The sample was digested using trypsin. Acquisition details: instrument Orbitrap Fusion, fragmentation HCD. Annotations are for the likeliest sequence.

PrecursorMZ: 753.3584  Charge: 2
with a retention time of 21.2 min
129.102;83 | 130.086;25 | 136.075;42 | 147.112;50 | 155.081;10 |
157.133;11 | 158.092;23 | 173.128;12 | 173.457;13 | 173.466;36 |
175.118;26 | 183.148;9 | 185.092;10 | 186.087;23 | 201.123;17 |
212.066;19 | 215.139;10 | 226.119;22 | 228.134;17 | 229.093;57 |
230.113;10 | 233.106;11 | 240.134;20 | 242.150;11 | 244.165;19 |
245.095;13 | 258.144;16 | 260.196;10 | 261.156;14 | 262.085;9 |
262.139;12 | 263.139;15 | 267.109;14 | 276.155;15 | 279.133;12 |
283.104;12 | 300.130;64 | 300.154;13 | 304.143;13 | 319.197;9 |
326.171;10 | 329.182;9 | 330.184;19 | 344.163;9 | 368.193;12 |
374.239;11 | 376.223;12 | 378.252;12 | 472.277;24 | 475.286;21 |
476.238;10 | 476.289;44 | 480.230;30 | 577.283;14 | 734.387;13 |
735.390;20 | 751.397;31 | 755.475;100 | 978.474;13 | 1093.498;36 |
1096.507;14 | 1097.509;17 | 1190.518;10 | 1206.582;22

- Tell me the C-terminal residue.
  K, lysine.

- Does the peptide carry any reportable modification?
  No, none.

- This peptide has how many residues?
  A total of 14 residues.

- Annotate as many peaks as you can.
  147.11 -> y1 +K, 276.16 -> y2 +E, 476.24 -> y4 +AE, 577.28 -> y5 +T, 978.47 -> y9, 1093.50 -> y10 +D, 1206.58 -> y11 +I, 229.09 -> b2 +NN, 300.13 -> b3 +A, 129.10 -> y1-H2O, 130.09 -> y1-NH3, 258.14 -> y2-H2O, 212.07 -> b2-NH3, 283.10 -> b3-NH3, 300.15 -> AID internal, 329.18 -> NLT internal

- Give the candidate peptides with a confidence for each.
  NNAIDSSNLTAEEK (confidence 99%)

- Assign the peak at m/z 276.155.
  m/z 276.155 is y2: the last 2 residues (EK), charge 1+.

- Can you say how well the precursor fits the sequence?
  The deviation from the calculated m/z of 753.3575 is +1.1 ppm.

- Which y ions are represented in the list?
  y1, y2, y4, y5, y9, y10 and y11.